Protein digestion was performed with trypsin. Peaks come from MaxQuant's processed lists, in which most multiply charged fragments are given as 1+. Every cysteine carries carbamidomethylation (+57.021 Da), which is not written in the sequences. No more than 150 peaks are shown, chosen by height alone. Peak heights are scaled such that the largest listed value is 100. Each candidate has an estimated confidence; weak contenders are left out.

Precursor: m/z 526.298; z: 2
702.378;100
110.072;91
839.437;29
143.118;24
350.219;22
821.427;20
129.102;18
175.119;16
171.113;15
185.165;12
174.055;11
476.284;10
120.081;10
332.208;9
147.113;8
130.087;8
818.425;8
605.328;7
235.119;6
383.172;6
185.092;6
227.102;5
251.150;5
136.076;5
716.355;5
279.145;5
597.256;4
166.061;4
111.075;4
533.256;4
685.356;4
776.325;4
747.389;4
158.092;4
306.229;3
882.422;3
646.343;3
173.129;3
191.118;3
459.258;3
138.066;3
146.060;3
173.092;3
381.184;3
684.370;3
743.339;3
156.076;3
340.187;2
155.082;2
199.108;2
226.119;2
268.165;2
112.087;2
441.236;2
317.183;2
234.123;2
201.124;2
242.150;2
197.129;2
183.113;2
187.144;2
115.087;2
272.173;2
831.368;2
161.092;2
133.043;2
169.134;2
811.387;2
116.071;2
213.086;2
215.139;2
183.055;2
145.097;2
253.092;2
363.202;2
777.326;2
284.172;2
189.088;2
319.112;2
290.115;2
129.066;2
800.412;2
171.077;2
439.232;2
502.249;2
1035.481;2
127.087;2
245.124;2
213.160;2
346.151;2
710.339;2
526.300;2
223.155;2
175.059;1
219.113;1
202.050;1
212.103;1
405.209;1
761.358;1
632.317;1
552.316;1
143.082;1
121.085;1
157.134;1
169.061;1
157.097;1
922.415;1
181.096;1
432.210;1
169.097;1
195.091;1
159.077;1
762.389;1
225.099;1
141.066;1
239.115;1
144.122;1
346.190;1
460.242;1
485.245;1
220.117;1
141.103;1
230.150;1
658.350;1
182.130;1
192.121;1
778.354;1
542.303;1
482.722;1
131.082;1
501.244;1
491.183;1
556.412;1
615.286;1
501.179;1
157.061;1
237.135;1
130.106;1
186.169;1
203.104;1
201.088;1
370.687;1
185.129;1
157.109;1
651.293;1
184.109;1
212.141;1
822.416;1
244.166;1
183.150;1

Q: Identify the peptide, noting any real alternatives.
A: VIHPELTSR
ID confidence: confident
Could also be: none in contention

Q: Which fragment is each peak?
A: Imm-H 110.072; Imm-H+i 111.075; Imm-R-NH3 112.087; y1-H2O 157.109; y1-NH3 158.092; int TS-CO 161.092; int TS-H2O 171.077; y1 175.119; a2 185.165; a2+i 186.169; int LT-CO 187.144; int TS 189.088; int LT-H2O 197.129; int PE-CO 199.108; b2 213.160; int LT 215.139; int IH-CO 223.155; int PE 227.102; int HP 235.119; y2-NH3 245.124; int IH 251.150; b3-H2O 332.208; int PEL 340.187; b3 350.219; y3 363.202; int PELT 441.236; y4-NH3 459.258; y4 476.284; precursor²⁺ 526.300; y5 605.328; y6-H2O 684.370; y6-NH3 685.356; y6 702.378; y7-H2O 821.427; y7-NH3 822.416; y7 839.437

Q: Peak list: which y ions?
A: y1, y3, y4, y5, y6 and y7.

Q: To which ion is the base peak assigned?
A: The annotation at m/z 702.378 is y6, which stands for the last 6 residues (PELTSR), charge 1+.

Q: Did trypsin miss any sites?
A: Zero.

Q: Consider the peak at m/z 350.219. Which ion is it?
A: m/z 350.219 is b3: the first 3 residues (VIH), charge 1+.